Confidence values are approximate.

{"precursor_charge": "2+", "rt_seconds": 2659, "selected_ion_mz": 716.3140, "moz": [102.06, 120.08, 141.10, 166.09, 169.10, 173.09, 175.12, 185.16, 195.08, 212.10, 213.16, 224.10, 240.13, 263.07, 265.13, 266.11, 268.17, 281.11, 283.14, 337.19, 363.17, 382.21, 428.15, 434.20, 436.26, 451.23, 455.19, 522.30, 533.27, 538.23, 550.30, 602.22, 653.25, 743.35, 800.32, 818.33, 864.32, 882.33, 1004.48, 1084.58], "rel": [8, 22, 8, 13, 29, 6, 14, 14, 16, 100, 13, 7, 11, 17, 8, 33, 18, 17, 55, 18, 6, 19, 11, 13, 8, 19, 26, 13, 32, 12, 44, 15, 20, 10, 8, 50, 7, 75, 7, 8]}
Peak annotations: {"166.09": "y1", "281.11": "y2", "428.15": "y3", "882.33": "y9", "212.10": "b2", "283.14": "b3", "451.23": "b5", "550.30": "b6", "1004.48": "b12", "818.33": "y9-CH4SO", "864.32": "y9-H2O", "195.08": "b2-NH3", "265.13": "b3-H2O", "266.11": "b3-NH3", "363.17": "b4-NH3", "434.20": "b5-NH3", "533.27": "b6-NH3", "522.30": "a6", "141.10": "internal PA-CO", "169.10": "internal PA", "240.13": "internal APA", "263.07": "internal M[Oxidation]D", "268.17": "internal PAV", "337.19": "internal PAPA", "436.26": "internal PAPAV", "455.19": "internal PGGGGE", "102.06": "E immonium", "120.08": "F immonium"}
Likeliest peptide: NPAPAVPGGGGEM[Oxidation]DF
Certainty: high
Modifications: oxidation on M13
Calculated monoisotopic mass: 1430.6136 Da
Mass error: -0.1 ppm
Matched intensity: 82%
Bonds covered: 7 of 14
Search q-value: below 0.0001
Protein: Chaperonin GroEL 4 (groEL4, Q0RB64)
Residues: 526-540
Species: Frankia alni
Measured neutral mass: 1430.613 Da

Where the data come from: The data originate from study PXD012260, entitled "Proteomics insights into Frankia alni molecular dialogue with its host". Biological source: Frankia alni ACN14a. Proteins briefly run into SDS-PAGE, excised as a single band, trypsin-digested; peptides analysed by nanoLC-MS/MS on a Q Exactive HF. Recorded for this sample: strain: ACN14a. Proteins were cut into peptides with trypsin.